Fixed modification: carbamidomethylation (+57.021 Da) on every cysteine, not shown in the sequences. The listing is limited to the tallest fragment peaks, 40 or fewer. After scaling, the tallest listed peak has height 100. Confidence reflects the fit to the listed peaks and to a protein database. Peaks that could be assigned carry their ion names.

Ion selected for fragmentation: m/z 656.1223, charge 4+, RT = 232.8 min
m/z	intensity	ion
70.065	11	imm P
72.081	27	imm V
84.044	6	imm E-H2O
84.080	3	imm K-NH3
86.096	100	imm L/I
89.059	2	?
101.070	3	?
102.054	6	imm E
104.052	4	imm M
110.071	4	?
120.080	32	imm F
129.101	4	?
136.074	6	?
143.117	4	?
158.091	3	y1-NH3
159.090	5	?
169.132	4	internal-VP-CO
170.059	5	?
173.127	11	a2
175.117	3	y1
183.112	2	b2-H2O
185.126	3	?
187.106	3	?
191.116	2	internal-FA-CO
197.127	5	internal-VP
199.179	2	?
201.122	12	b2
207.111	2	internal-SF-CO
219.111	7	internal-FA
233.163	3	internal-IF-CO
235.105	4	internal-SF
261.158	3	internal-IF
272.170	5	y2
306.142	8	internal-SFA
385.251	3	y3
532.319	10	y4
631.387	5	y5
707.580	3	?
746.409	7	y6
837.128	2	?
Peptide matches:
1. LSFAVPFREMKPVIFLDVFLPR [very likely]
Modified residues: none
Formula: C128H197N29O28S
Intensity explained: 86%
Backbone bonds with an ion: 7 of 21
From protein: DNA-dependent protein kinase catalytic subunit (PRKDC, P78527)
Position in protein: 892-913
Species: Homo sapiens
Measured neutral mass: 2620.460 Da
Residues whose order the peaks leave open: L1-S2, F3-L16

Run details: Origin (species): Homo sapiens. Conditions of this sample: strain: U2OS; material: cells; method: SILAC labelling, Q Exactive. Peptides were produced with trypsin as the protease. Fragmentation was carried out by HCD.